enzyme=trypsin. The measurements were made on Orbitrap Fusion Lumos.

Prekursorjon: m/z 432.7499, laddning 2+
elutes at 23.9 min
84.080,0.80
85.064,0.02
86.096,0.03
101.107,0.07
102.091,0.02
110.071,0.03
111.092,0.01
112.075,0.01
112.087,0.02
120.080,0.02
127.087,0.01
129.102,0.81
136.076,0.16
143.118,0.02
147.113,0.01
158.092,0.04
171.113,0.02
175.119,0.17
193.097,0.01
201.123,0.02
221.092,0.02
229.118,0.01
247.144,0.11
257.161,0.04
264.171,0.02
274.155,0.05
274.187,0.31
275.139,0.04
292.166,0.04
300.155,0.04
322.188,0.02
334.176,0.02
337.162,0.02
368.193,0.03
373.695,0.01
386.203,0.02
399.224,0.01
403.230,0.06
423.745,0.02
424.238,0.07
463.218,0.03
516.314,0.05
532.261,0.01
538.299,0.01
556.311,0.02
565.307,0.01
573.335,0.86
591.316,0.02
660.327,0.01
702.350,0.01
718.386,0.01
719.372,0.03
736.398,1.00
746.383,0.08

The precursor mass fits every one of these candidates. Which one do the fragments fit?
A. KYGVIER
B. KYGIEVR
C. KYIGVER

Choice B (KYGIEVR).

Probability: 99%
Peak labels:
* 84.08 = immonium K-NH3
* 86.10 = immonium L/I
* 101.11 = a1
* 112.09 = immonium R-NH3
* 136.08 = immonium Y
* 143.12 = internal GI-CO
* 158.09 = y1-NH3
* 171.11 = internal GI
* 175.12 = y1
* 193.10 = internal YG-CO
* 201.12 = internal EV-CO
* 221.09 = internal YG
* 229.12 = internal EV
* 257.16 = y2-NH3
* 264.17 = a2
* 274.16 = b2-H2O
* 274.19 = y2
* 275.14 = b2-NH3
* 292.17 = b2
* 300.16 = internal GIE
* 334.18 = internal YGI
* 386.20 = y3-NH3
* 399.22 = internal GIEV
* 403.23 = y3
* 423.75 = parent-H2O^2
* 424.24 = parent-NH3^2
* 463.22 = internal YGIE
* 516.31 = y4
* 556.31 = y5-NH3
* 573.34 = y5
* 591.32 = b5
* 718.39 = y6-H2O
* 719.37 = y6-NH3
* 736.40 = y6